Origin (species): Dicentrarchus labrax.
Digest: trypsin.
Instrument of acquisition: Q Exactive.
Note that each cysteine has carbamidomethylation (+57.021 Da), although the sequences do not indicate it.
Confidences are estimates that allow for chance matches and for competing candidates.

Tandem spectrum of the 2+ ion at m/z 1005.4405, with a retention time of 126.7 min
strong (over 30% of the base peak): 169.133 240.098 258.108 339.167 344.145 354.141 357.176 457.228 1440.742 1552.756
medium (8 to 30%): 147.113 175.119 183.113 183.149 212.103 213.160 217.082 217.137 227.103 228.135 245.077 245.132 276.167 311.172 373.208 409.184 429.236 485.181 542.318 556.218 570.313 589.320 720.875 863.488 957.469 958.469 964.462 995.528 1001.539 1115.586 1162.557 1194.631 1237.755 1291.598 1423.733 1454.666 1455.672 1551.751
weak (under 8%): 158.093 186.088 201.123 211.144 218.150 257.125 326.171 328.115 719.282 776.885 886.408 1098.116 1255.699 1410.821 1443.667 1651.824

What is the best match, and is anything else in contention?
(pyro)-QQNMAYEYLCHLEEAK - 99%

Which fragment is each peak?
y1 = 147.113, y2-NH3 = 201.123, a2 = 212.103, y2 = 218.150, b2 = 240.098, b3 = 354.141, b4 = 485.181, b5 = 556.218, y5 = 589.320, b6 = 719.282, y7 = 886.408, y9 = 1162.557, y10 = 1291.598, y11 = 1454.666, y11 M+1 = 1455.672

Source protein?
IQ motif containing GTPase activating protein 1 (iqgap1, A0A8C4HVJ3), residues 38 to 53.

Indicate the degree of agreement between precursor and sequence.
Taking 1005.4402 as the calculated m/z, the error equals +0.3 ppm.